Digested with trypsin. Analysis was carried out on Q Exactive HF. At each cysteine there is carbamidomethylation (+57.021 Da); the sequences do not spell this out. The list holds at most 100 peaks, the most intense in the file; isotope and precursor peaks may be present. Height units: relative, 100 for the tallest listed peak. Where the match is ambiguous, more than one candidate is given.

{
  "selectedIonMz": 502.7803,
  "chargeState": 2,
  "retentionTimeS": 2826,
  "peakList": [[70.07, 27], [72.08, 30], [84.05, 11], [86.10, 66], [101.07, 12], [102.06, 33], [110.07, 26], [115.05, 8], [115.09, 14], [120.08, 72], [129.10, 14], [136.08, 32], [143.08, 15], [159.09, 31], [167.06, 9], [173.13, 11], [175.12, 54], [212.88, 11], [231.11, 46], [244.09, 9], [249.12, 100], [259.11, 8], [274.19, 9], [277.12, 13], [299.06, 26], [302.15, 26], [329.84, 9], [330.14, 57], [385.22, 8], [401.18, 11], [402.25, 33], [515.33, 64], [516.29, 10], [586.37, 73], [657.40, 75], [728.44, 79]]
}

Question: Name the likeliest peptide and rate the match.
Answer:
1) EFAAALQVR (confidence 0.99)

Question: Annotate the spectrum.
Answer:
72.08  V immonium
84.05  E-H2O immonium
86.10  L/I immonium
101.07  Q immonium
102.06  a1
115.09  int(AA-CO)
120.08  F immonium
143.08  int(AA)
175.12  y1
249.12  a2
259.11  b2-H2O
274.19  y2
277.12  b2
330.14  b3-H2O
385.22  y3-NH3
401.18  b4-H2O
402.25  y3
515.33  y4
586.37  y5
657.40  y6
728.44  y7

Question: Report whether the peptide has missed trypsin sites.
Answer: No, none.